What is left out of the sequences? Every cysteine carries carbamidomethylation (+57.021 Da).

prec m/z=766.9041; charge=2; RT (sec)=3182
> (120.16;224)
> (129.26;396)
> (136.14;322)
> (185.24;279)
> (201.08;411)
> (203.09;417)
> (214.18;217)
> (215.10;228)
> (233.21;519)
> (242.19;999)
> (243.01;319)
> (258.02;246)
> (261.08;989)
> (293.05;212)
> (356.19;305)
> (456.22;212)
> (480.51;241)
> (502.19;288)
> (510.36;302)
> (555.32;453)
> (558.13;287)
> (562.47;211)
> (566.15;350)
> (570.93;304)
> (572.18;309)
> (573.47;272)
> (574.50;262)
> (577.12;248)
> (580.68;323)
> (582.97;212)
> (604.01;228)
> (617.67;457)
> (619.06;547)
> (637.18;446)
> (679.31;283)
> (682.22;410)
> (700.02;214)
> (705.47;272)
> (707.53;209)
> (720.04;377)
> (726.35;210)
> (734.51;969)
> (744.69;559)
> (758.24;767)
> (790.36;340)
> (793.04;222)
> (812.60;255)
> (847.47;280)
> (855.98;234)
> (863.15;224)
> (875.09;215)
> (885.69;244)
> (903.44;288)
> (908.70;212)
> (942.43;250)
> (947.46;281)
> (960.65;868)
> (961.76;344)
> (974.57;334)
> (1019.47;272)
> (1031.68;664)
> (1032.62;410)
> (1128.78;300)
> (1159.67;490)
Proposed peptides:
1. EMLQALIDKSQEK (confidence 0.99)
Formula: C65H113N17O23S
Monoisotopic mass: 1531.7916 Da
Mass error: +1.3 ppm
Share of listed intensity explained: 38%
Bonds covered: 6 of 12
Protein match: Argininosuccinate synthase (argG, A0A1S1P3R3)
Residues: 334-346
Protein's organism: Methylorubrum extorquens
Neutral mass: 1531.794 Da
Annotated peaks:
| m/z | ion |
|---|---|
| 734.51 | y6 |
| 847.47 | y7 +I |
| 960.65 | y8 +L |
| 1031.68 | y9 +A |
| 1159.67 | y10 +Q |
| 580.68 | y10(2+) |
| 637.18 | y11(2+) +L |
| 261.08 | b2 +EM |
| 502.19 | b4 +LQ |
| 573.47 | b5 +A |
| 129.26 | y1-H2O |
| 356.19 | b3-H2O |
| 555.32 | b5-H2O |
| 233.21 | a2 |
| 758.24 | p-H2O(2+) |
| 961.76 | y8+i |
| 1032.62 | y9+i |

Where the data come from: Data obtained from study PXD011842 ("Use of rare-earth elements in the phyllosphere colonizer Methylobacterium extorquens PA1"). The sample derives from Methylorubrum extorquens PA1. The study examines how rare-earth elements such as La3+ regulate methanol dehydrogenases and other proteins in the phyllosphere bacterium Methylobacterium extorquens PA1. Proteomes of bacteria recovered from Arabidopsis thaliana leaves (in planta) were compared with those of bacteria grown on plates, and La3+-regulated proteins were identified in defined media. Sample details: strain: PA1; material: bacterial cells; setting: in planta (Arabidopsis thaliana phyllosphere). Peptides were generated by digestion with trypsin. Mass spectrometer: Orbitrap Fusion. Fragmentation method: HCD. Fragment tolerance: 0.5 m/z.